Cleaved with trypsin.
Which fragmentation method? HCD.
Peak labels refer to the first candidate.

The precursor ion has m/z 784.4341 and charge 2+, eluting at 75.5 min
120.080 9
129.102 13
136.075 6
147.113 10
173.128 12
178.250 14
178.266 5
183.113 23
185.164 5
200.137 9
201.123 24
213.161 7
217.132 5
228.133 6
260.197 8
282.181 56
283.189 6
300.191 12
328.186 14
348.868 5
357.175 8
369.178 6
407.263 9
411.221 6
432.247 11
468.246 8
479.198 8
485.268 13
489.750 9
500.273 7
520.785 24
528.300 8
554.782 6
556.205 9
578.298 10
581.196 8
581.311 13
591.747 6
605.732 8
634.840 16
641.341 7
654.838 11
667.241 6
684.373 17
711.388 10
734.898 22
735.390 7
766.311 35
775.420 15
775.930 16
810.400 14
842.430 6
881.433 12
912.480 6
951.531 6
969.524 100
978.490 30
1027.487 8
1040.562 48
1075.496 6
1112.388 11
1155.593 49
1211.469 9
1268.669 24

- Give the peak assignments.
  y8 at 969.524; b3-H2O at 282.181; y10 at 1155.593; y9 at 1040.562; y11 at 1268.669; b2 at 201.123; y9²⁺ at 520.785; b2-H2O at 183.113; y13²⁺ at 734.898; y12²⁺ at 684.373; y11²⁺ at 634.840; prec-H2O²⁺ at 775.420; int. VID at 328.186; y1-H2O at 129.102; y8²⁺ at 485.268; b3 at 300.191; a2 at 173.128; b12²⁺ at 654.838; y10²⁺ at 578.298; y1 at 147.113; y3 at 407.263; imm. F at 120.080; b5 at 528.300; y2 at 260.197; int. VI at 213.161; int. VI-CO at 185.164

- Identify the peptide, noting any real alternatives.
  1) VTVIDAPGHRDFIK (0.99)